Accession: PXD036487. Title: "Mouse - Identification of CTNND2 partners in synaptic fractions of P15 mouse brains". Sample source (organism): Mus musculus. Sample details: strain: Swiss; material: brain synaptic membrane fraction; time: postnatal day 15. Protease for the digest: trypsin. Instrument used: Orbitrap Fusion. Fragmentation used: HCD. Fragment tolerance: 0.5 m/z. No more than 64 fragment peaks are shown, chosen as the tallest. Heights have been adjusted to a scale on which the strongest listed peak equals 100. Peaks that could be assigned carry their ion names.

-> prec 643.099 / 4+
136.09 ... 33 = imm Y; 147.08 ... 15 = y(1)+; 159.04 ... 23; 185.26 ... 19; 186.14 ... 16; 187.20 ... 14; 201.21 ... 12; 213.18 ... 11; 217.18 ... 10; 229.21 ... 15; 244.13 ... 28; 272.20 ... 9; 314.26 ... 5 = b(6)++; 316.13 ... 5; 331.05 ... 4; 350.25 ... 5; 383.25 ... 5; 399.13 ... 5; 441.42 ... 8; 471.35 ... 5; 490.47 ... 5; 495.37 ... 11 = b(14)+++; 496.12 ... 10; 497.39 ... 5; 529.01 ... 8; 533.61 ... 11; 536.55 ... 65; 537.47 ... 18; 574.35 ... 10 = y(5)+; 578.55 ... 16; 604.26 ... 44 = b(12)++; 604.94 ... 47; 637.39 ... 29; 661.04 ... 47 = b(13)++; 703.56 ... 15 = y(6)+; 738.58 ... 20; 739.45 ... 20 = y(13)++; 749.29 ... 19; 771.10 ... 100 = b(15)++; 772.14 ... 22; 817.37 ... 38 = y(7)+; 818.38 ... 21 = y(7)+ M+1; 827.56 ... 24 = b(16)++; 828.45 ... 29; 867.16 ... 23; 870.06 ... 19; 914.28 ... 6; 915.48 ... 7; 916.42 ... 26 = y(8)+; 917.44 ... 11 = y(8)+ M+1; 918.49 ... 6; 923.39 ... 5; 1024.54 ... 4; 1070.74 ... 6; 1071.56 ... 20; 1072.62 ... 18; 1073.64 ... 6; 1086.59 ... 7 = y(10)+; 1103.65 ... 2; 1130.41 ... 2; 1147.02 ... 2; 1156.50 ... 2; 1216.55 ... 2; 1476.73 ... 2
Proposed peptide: NLRVGSHITGGDIYGIVNENSLIK (99%)
Chemical formula: C112H185N33O36
Calculated mass: 2568.3660 Da
Bond coverage: 11 of 23
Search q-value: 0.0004
From protein: V-type proton ATPase catalytic subunit A (Atp6v1a, P50516)
Residues: 140-163
Organism: Mus musculus
Order taken from the database: N1-S6, H7-G11, N20-I23